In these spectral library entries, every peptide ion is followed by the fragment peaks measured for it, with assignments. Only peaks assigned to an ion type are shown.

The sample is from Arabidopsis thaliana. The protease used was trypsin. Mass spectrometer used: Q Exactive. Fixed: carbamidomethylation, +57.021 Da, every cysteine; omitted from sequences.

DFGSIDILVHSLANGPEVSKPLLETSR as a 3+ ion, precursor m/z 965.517
120.081 [10.0] immonium F
173.130 [2.0] int SI-CO
175.120 [6.4] y1
201.125 [2.0] int SI
216.136 [9.1] int SK
225.100 [3.2] int HS
227.103 [6.2] int PE
229.119 [4.4] int ID
235.109 [38.7] a2
262.151 [1.9] y2
263.104 [19.3] b2
284.125 [4.4] int GPE
320.126 [14.7] b3
342.203 [4.0] int IDI
363.201 [10.1] y3
373.174 [7.8] int GSID
389.147 [18.8] b4-H2O
407.157 [17.3] b4
408.237 [3.6] y7^2
409.220 [3.2] int HSLA
474.237 [4.4] y4-H2O
492.246 [10.2] y4
502.234 [9.5] b5-H2O
520.240 [6.6] b5
605.325 [8.3] y5
617.258 [5.7] b6-H2O
635.270 [10.1] b6
678.384 [5.9] y12^2
706.898 [8.7] y13^2
718.411 [4.0] y6
730.343 [6.2] b7-H2O
748.352 [8.3] b7
763.912 [5.5] y14^2
764.418 [8.0] y14^2 isotope
799.440 [8.0] y15^2
815.467 [100.0] y7
843.421 [4.2] b8-H2O
855.975 [4.1] y16^2
861.443 [7.0] b8
878.148 [4.2] y25^3
878.480 [7.4] y25^3 isotope
890.986 [3.8] y17-NH3^2
899.494 [15.1] y17^2
943.565 [13.0] y8
959.017 [7.9] y18-H2O^2
959.511 [13.2] parent-H2O^3
968.026 [36.5] y18^2
1009.044 [4.7] y19-NH3^2
1017.561 [17.7] y19^2
1030.595 [34.7] y9
1065.586 [5.0] y20-NH3^2
1074.104 [17.1] y20^2
1097.563 [4.2] b10
1129.665 [8.5] y10
1130.653 [11.8] y21^2
1179.145 [2.9] y22-H2O^2
1184.607 [3.5] b11
1188.164 [15.9] y22^2
1244.696 [4.5] y23^2
1258.701 [3.2] y11
1279.673 [4.3] b12-H2O
1280.674 [4.7] b12-H2O isotope
1316.716 [7.5] y25^2
1355.763 [12.2] y12
1368.706 [7.0] b13
1412.782 [12.5] y13
1482.786 [5.9] b14
1526.829 [9.6] y14
1539.766 [5.6] b15
1597.878 [8.1] y15
1710.956 [3.2] y16
1765.869 [2.0] b17
1797.961 [4.8] y17
1935.013 [3.7] y18
Probability correct: 0.99

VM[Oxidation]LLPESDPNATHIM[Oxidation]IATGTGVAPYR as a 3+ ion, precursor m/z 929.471
136.076 [3.2] immonium Y
175.120 [5.6] y1
183.114 [3.8] b2-CH4SO
199.108 [1.4] int PE-CO
212.104 [2.8] int PN
227.103 [4.1] int PE
233.132 [2.8] int M[Oxidation]L-CO
247.112 [82.1] b2
261.128 [5.6] int M[Oxidation]L
283.142 [2.7] int PNA
296.197 [5.3] b3-CH4SO
332.201 [1.4] a3
360.197 [100.0] b3
374.212 [7.8] int M[Oxidation]LL
402.207 [4.1] y8-NH3^2
409.282 [2.5] b4-CH4SO
418.215 [2.8] y3-NH3
429.163 [12.4] int PESD
435.236 [9.0] y3
445.287 [10.6] a4
473.282 [9.6] b4
506.275 [5.7] y4
521.249 [3.6] int PNATH
634.334 [5.5] int PNATHI
662.366 [3.5] y6
751.894 [4.1] y14^2
763.409 [2.4] y7
820.439 [8.4] y8
903.483 [1.3] y9-H2O
911.488 [17.4] y18-CH4SO^2
921.486 [10.8] y9
934.479 [2.3] y18-H2O^2
934.978 [4.5] y18-NH3^2
943.489 [33.9] y18^2
992.521 [14.7] y10
1001.002 [1.4] y19^2
1012.508 [2.5] b19^2
1044.512 [6.5] y20^2
1105.607 [7.6] y11
1109.047 [1.3] y21^2
1125.572 [31.2] y22-CH4SO^2
1148.569 [5.2] y22-H2O^2
1157.574 [43.6] y22^2
1182.102 [2.6] y23-CH4SO^2
1188.645 [16.2] y12-CH4SO
1205.598 [1.3] y23-NH3^2
1214.104 [3.1] y23^2
1252.643 [9.2] y12
1270.641 [2.3] y24^2
1301.732 [6.0] y13-CH4SO
1365.731 [5.4] y13
1438.790 [5.7] y14-CH4SO
1502.787 [6.6] y14
1539.831 [3.4] y15-CH4SO
1603.839 [4.4] y15
1885.950 [1.4] y18
Probability correct: 0.99

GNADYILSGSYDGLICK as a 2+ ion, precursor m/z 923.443
129.103 [3.5] y1-H2O
130.086 [3.6] y1-NH3
136.076 [40.6] immonium Y
147.113 [4.5] y1
155.046 [6.8] b2-NH3
172.072 [39.0] b2
186.088 [5.2] int NA
226.083 [3.8] b3-NH3
243.109 [18.6] b3
249.161 [19.5] int YI-CO
274.124 [7.3] int IC
277.156 [6.6] int YI
279.098 [12.8] int DY
286.143 [5.3] int DGL
289.133 [4.7] y2-H2O
290.116 [7.2] y2-NH3
301.115 [5.9] int NAD
307.145 [81.3] y2
340.128 [12.7] b4-H2O
341.110 [22.7] b4-NH3
350.135 [14.3] int ADY
358.137 [27.5] b4
392.183 [5.1] int DYI
420.230 [47.4] y3
493.203 [15.7] a5
504.176 [23.0] b5-NH3
521.199 [34.1] b5
533.313 [4.8] y4
590.340 [61.6] y5
616.271 [5.6] b6-H2O
617.262 [30.0] b6-NH3
634.287 [27.7] b6
705.366 [20.9] y6
730.344 [4.7] b7-NH3
747.372 [6.6] b7
793.377 [16.8] y14-H2O^2
868.421 [14.9] y7
955.463 [16.7] y8
1012.484 [56.6] y9
1081.487 [4.8] y10-H2O
1099.515 [96.1] y10
1212.598 [100.0] y11
1325.682 [35.9] y12
1488.734 [6.4] y13
Probability correct: 0.99